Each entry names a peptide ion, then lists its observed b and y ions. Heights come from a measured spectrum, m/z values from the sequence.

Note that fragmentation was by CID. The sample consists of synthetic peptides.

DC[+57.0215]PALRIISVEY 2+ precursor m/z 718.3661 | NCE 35
(276.06 54) (b2)
(311.12 196) (y2)
(357.17 6) (b6++)
(373.12 4) (b3)
(410.19 42) (y3)
(440.25 24) (y7++)
(444.15 19) (b4)
(470.26 25) (b8++)
(497.22 343) (y4)
(513.77 32) (b9++)
(532.31 14) (y9++)
(557.24 69) (b5)
(563.31 101) (b10++)
(580.84 121) (y10++)
(610.31 85) (y5)
(627.83 969) (b11++)
(660.85 67) (y11++)
(713.34 1) (b6)
(723.39 16) (y6)
(826.42 122) (b7)
(879.49 87) (y7)
(939.51 1000) (b8)
(992.58 28) (y8)
(1026.54 140) (b9)
(1063.61 12) (y9)
(1125.61 861) (b10)
(1160.67 132) (y10)
(1254.65 28) (b11)
(1320.70 1) (y11)

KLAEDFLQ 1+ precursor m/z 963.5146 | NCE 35
(313.22 10) (b3)
(407.23 9) (y3)
(442.27 41) (b4)
(522.26 13) (y4)
(557.29 163) (b5)
(651.30 13) (y5)
(704.36 209) (b6)
(722.34 34) (y6)
(817.45 1000) (b7)
(835.42 64) (y7)

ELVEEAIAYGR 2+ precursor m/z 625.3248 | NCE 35
(175.12 4) (y1)
(232.14 233) (y2)
(243.13 84) (b2)
(290.17 2) (y5++)
(342.20 61) (b3)
(390.21 8) (y7++)
(395.20 523) (y3)
(454.73 37) (y8++)
(466.24 1000) (y4)
(471.24 45) (b4)
(504.26 107) (y9++)
(579.32 396) (y5)
(600.29 95) (b5)
(650.36 336) (y6)
(671.32 154) (b6)
(779.40 235) (y7)
(784.41 217) (b7)
(855.45 200) (b8)
(908.45 319) (y8)
(1007.52 159) (y9)
(1018.51 114) (b9)
(1075.53 36) (b10)

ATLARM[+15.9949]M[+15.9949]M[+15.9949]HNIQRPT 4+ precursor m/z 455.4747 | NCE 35
(173.09 31) (b2)
(187.11 1) (y3++)
(217.12 1) (y2)
(251.14 1) (y4++)
(257.16 1) (b5++)
(286.18 1) (b3)
(289.16 1) (y7+++)
(307.68 2) (y5++)
(338.17 1) (y8+++)
(357.21 1) (b4)
(364.50 3) (b9+++)
(364.71 3) (y6++)
(373.22 3) (y3)
(387.18 1) (y9+++)
(402.51 1) (b10+++)
(404.20 2) (b7++)
(433.24 7) (y7++)
(440.21 59) (b11+++)
(477.71 1) (b8++)
(482.89 3) (b12+++)
(488.23 18) (y11+++)
(501.28 14) (y4)
(506.75 4) (y8++)
(511.91 192) (y12+++)
(534.93 1) (b13+++)
(546.24 62) (b9++)
(549.60 1000) (y13+++)
(567.28 3) (b14+++)
(580.27 1) (y9++)
(583.28 133) (y14+++)
(603.26 2) (b10++)
(614.36 4) (y5)
(653.79 3) (y10++)
(659.81 1) (b11++)
(660.35 1) (b6)
(728.40 1) (y6)
(731.84 1) (y11++)
(767.36 1) (y12++)
(801.89 1) (b13++)
(807.39 1) (b7)
(850.41 1) (b14++)
(865.46 1) (y7)

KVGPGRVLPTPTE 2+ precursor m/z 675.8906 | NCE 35
(228.17 30) (b2)
(249.11 70) (y2)
(285.19 13) (b3)
(346.16 672) (y3)
(404.26 4) (b8++)
(447.21 54) (y4)
(452.79 14) (b9++)
(485.27 23) (y9++)
(503.31 118) (b10++)
(533.80 31) (y10++)
(544.26 488) (y5)
(551.84 67) (b11++)
(562.31 79) (y11++)
(595.37 43) (b6)
(602.36 468) (b12++)
(611.84 155) (y12++)
(657.35 130) (y6)
(694.44 81) (b7)
(756.41 12) (y7)
(807.52 1000) (b8)
(904.57 43) (b9)
(912.51 10) (y8)
(969.54 19) (y9)
(1005.62 531) (b10)
(1066.59 108) (y10)
(1102.67 4) (b11)
(1123.61 620) (y11)
(1203.72 7) (b12)
(1222.68 244) (y12)

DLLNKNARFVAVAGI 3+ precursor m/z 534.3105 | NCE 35
(189.12 67) (y2)
(229.12 7) (b2)
(260.16 69) (y3)
(342.20 2) (b3)
(359.23 12) (y4)
(385.21 11) (b7++)
(430.27 12) (y5)
(452.27 1) (y9++)
(456.25 5) (b4)
(463.26 6) (b8++)
(509.30 2) (y10++)
(529.33 1) (y6)
(573.34 1) (y11++)
(584.34 1) (b5)
(586.33 45) (b10++)
(621.85 36) (b11++)
(630.36 4) (y12++)
(671.39 401) (b12++)
(676.40 2) (y7)
(686.91 14) (y13++)
(698.38 12) (b6)
(706.90 1000) (b13++)
(735.41 758) (b14++)
(743.45 1) (y14++)
(769.42 1) (b7)
(832.50 1) (y8)
(903.54 1) (y9)
(925.52 1) (b8)
(1072.59 1) (b9)
(1242.70 1) (b11)